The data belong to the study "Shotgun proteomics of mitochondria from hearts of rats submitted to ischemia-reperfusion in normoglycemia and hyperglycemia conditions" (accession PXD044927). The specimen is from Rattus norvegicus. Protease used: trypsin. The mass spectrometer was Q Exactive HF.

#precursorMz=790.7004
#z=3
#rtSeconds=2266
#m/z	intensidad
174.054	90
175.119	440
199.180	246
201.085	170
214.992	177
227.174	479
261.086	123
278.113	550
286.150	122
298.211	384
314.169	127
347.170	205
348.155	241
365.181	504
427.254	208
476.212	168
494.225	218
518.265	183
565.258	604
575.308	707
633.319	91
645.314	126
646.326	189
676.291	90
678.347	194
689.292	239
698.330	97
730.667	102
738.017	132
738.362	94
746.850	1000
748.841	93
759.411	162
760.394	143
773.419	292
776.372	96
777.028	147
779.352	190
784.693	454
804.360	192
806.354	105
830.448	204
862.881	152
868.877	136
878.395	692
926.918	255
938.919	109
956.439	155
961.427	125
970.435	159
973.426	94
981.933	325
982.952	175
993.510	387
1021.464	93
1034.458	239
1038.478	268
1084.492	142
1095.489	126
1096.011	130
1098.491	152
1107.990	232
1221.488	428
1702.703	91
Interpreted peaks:
- y(1) +R, 175.12
- y(4) +SQQ, 518.27
- y(5) +Q, 646.33
- y(6) +L, 759.41
- y(7) +A, 830.45
- y(8) +Y, 993.51
- y(9)^2 +R, 575.31
- y(11)^2 +C[Nethylmaleimide]D, 746.85
- y(12)^2 +D, 804.36
- y(13)^2 +E, 868.88
- y(16)^3 +ISR, 698.33
- b(2) +YN, 278.11
- b(7), 878.40
- b(9) +C[Nethylmaleimide]D, 1221.49
- b(10)^2 +R, 689.29
- b(12)^2 +YA, 806.35
- b(13)^2 +L, 862.88
- b(14)^2 +Q, 926.92
- b(15)^2 +S, 970.44
- b(16)^2 +Q, 1034.46
- b(17)^2 +Q, 1098.49
- y(2)-17, 286.15
- y(15)-17^2, 981.93
- y(16)-17^2, 1038.48
- y(17)-17^2, 1095.49
- b(2)-17, 261.09
- b(15)-18^2, 961.43
- parent-18^3, 784.69
Sequence: YNISREDC[Nethylmaleimide]DRYALQSQQR
Probability: 99%
Modifications: N-ethylmaleimide on C8
Molecular formula: C98H152N32O35S
Calculated mass: 2369.0819 Da
Precursor mass error: -1.0 ppm
Cleavages seen: 13 of 17
From protein: 3-ketoacyl-CoA thiolase, mitochondrial (Acaa2, P13437)
Position in protein: 172-189
Precursor neutral mass: 2369.079 Da